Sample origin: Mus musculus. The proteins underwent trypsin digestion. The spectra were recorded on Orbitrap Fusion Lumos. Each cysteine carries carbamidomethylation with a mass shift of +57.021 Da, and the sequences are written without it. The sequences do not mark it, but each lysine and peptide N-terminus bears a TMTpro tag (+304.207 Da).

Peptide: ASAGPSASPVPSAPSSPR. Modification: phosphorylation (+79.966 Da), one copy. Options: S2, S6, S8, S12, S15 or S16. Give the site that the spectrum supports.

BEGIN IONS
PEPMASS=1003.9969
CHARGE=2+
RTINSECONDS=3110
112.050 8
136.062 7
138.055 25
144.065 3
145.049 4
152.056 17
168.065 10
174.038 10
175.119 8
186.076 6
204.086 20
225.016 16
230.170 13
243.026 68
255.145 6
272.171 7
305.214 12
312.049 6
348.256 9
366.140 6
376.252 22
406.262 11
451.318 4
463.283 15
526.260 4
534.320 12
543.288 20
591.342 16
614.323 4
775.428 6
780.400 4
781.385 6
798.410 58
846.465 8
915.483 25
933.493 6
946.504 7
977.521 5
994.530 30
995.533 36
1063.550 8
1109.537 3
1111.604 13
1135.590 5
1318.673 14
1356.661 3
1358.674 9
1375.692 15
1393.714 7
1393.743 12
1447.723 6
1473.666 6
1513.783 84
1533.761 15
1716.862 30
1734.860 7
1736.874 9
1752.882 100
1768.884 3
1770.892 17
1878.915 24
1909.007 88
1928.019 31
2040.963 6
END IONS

Evidence: b6 at 775.428 and b7 at 846.465. Fits S8. Does not fit S6. When tested against y8 at 798.410 and y10 at 994.530, the placement at S8 holds and the placement at S12 does not. The site that agrees with b2 at 463.283, b3 at 534.320 and b4 at 591.342 is S8 and not S2. The modification is assigned to S8: ASAGPSAS(+79.97)PVPSAPSSPR.

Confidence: 0.99
Fragment annotation:
y1	175.119
y2-NH3	255.145
y2	272.171
cleaved tag	305.214
a1	348.256
b1	376.252
b2	463.283
y5-NH3	526.260
b3	534.320
y5	543.288
b4	591.342
y6	614.323
b6	775.428
y8-H2O	780.400
y8-NH3	781.385
y8	798.410
b7	846.465
b8-H3PO4	915.483
y10	994.530
y10+i	995.533
y11-H3PO4	1063.550
b10-H3PO4	1111.604
y14-H3PO4	1318.673
y15-H3PO4	1375.692
y15	1473.666
y17-H3PO4	1533.761